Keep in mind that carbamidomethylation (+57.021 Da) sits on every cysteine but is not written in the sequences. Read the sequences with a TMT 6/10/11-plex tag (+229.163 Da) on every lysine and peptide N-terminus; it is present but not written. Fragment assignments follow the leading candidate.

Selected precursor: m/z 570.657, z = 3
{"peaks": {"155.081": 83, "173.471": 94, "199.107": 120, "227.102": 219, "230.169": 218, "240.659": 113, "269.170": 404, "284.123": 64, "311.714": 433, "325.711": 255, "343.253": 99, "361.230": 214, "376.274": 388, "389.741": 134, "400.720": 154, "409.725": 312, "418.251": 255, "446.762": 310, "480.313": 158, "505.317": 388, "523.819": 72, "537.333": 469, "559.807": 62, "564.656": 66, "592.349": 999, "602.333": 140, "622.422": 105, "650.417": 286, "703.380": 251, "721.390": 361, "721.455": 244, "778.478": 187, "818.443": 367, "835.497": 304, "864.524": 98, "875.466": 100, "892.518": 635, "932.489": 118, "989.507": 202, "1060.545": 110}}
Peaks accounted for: {"y1 +K": 376.27, "y2 +E": 505.32, "y3 +S": 592.35, "y4 +E": 721.39, "y5 +P": 818.44, "y5++": 409.73, "y6 +G": 875.47, "y7 +G": 932.49, "y8 +G": 989.51, "y9 +A": 1060.55, "b1 +L": 343.25, "b2 +H": 480.31, "b2++": 240.66, "b3 +G": 537.33, "b3++": 269.17, "b4 +L": 650.42, "b4++": 325.71, "b5 +A": 721.46, "b5++": 361.23, "b6 +G": 778.48, "b6++": 389.74, "b7 +G": 835.50, "b7++": 418.25, "b8 +G": 892.52, "b8++": 446.76, "b10++ +PE": 559.81, "y4-H2O": 703.38, "y5-H2O++": 400.72, "a4": 622.42, "a8": 864.52, "precursor-H2O+++": 564.66, "GP internal": 155.08, "PE-CO internal": 199.11, "PE internal": 227.10, "GPE internal": 284.12, "whole tag": 230.17}
Top candidate: LHGLAGGGPESEK
ID confidence: almost certain
Calculated mass: 1708.9514 Da; Share of listed intensity explained: 92%; Protein: Uncharacterized protein (CTHT_0035080, G0S6P1); Location: 43-55

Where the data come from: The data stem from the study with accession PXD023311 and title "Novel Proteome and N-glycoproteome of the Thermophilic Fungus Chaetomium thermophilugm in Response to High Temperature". Sample: Thermochaetoides thermophila. Recorded for this sample: strain: CGMCC 3.17990; material: mycelium; medium: CCM medium; time: 3 days growth; temperature: 30, 50 and 55 °C mixed in one TMT set; fraction: 17. For digestion, trypsin was used. Data were collected with HCD fragmentation on Q Exactive Plus.